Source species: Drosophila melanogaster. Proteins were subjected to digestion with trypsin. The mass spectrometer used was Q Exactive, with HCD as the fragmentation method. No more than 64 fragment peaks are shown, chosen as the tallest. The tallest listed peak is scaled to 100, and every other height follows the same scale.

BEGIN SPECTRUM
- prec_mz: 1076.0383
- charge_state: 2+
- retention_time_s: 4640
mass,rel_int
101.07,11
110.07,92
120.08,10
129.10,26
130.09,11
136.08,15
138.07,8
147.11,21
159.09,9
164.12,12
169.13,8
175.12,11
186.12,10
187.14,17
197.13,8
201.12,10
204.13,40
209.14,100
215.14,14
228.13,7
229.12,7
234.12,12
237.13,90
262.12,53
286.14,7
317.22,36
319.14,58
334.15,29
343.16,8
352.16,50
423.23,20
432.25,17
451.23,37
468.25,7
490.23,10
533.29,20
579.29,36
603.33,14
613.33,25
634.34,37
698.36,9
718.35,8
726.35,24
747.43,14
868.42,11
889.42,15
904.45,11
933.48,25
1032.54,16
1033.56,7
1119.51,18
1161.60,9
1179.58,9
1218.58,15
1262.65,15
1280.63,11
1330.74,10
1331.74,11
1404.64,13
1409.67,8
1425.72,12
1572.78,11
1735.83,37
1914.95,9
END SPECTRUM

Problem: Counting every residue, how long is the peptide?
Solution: 19 residues.

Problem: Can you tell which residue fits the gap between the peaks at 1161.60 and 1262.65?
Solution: The step is 101.05; threonine (T) has residue mass 101.05 and matches it.

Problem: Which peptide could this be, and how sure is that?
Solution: HVDVQFYTEVGEITTDLGK
Probability: 99%

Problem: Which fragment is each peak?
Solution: 101.07 -> imm. Q; 110.07 -> imm. H; 120.08 -> imm. F; 129.10 -> y1-H2O; 130.09 -> y1-NH3; 136.08 -> imm. Y; 147.11 -> y1; 186.12 -> y2-H2O; 187.14 -> int. IT-CO; 197.13 -> int. IT-H2O; 201.12 -> int. EV-CO; 204.13 -> y2; 209.14 -> a2; 215.14 -> int. IT; 228.13 -> int. VQ; 229.12 -> int. EV; 237.13 -> b2; 286.14 -> int. EVG; 317.22 -> y3; 334.15 -> b3-H2O; 343.16 -> int. DVQ; 352.16 -> b3; 423.23 -> a4; 432.25 -> y4; 451.23 -> b4; 533.29 -> y5; 579.29 -> b5; 634.34 -> y6; 698.36 -> a6; 726.35 -> b6; 747.43 -> y7; 889.42 -> b7; 933.48 -> y9; 1119.51 -> b9; 1161.60 -> y11; 1218.58 -> b10; 1262.65 -> y12; 1404.64 -> b12; 1425.72 -> y13; 1572.78 -> y14; 1914.95 -> y17

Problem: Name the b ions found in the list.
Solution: b2, b3, b4, b5, b6, b7, b9, b10 and b12.